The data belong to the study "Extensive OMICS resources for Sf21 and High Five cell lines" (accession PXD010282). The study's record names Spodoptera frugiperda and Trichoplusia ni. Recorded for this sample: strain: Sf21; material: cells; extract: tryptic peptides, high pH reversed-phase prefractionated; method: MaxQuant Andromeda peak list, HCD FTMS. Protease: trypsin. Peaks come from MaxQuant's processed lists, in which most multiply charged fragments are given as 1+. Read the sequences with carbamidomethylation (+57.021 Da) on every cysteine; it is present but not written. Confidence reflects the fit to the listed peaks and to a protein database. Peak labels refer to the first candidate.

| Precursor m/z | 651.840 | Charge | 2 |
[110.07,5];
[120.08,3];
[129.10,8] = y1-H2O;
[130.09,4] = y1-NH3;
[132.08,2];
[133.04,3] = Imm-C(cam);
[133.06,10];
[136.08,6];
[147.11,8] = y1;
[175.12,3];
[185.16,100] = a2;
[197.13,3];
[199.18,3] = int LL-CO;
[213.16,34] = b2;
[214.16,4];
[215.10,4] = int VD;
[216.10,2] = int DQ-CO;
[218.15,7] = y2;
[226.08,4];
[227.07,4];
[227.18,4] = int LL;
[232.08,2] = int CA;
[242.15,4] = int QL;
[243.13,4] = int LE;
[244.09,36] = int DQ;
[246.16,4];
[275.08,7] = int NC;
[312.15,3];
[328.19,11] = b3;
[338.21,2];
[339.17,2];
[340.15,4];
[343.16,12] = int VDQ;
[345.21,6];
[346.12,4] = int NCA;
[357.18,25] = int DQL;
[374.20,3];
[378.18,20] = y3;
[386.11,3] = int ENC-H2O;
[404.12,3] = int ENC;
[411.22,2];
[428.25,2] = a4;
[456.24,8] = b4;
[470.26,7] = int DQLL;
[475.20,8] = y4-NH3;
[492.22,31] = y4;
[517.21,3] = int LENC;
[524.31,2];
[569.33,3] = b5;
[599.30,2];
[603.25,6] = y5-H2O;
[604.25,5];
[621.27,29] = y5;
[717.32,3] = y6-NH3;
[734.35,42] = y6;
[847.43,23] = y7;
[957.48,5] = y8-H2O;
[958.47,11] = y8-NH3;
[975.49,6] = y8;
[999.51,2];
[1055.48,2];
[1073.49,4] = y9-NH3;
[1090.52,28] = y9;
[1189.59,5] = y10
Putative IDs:
* IVDQLLENCAK (0.99)
PTMs: only the fixed ones; Calculated mass: 1301.6649 Da; Explained intensity: 86%; Neutral mass: 1301.665 Da; Specificity: one end was not made by the enzyme; Order not fixed by the main ion series: none